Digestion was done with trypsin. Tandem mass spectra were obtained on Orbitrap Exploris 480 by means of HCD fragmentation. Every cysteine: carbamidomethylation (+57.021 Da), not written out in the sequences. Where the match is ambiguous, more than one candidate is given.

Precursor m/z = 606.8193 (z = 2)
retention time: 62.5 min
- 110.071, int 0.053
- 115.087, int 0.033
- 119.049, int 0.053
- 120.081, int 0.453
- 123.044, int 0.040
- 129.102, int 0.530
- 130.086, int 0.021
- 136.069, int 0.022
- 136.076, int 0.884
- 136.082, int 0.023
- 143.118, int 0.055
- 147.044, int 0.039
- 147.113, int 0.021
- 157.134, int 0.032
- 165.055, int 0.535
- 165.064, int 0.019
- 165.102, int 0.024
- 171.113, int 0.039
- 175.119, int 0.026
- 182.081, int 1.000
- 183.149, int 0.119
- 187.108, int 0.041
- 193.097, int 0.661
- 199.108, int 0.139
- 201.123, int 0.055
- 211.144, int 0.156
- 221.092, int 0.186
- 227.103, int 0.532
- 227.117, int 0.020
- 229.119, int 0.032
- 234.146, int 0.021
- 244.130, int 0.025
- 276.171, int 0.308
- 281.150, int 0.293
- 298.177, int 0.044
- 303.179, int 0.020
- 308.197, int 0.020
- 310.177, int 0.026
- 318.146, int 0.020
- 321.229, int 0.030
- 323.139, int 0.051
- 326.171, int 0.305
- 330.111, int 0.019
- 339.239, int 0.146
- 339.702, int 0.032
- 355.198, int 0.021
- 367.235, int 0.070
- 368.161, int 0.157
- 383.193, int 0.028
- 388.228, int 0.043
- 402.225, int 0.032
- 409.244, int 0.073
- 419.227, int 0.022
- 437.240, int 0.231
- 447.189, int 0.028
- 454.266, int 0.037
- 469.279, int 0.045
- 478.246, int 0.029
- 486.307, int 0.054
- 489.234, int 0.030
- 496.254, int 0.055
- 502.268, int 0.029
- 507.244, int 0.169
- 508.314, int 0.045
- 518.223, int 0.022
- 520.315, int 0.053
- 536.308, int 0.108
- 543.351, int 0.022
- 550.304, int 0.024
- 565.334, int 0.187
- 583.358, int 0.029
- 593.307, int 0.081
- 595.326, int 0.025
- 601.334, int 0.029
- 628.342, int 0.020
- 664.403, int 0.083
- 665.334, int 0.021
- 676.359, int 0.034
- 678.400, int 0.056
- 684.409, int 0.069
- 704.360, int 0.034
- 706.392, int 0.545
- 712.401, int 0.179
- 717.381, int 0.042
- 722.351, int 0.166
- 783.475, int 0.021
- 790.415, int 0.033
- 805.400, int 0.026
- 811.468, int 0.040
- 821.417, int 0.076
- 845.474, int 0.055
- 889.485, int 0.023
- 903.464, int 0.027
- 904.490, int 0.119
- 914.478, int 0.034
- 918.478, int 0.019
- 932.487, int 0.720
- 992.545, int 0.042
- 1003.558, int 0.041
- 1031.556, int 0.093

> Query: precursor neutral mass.
1211.624 Da, where the mass equals 2 times (m/z − 1.00728).

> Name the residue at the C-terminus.
It is tyrosine (Y).

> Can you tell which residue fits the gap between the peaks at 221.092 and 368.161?
Spacing 147.069 -> phenylalanine (F), residue mass 147.068.

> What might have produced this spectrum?
GYFKPLPEVY [99%]

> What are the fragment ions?
120.08 [imm(F)], 136.08 [imm(Y)], 182.08 [y1], 183.15 [int. PL-CO], 193.10 [a2], 199.11 [int. PE-CO], 201.12 [int. EV-CO], 211.14 [int. PL], 221.09 [b2], 227.10 [int. PE], 229.12 [int. EV], 276.17 [int. FK], 281.15 [y2], 308.20 [int. PLP], 326.17 [int. PEV], 339.24 [int. KPL], 368.16 [b3], 402.23 [b7(2+)], 437.24 [int. PLPE], 478.25 [b4-H2O], 486.31 [int. FKPL], 489.23 [y4-H2O], 496.25 [b4], 507.24 [y4], 536.31 [int. PLPEV], 593.31 [b5], 678.40 [a6], 706.39 [b6], 717.38 [y6], 845.47 [y7], 904.49 [a8], 914.48 [b8-H2O], 932.49 [b8], 992.55 [y8], 1003.56 [a9], 1031.56 [b9]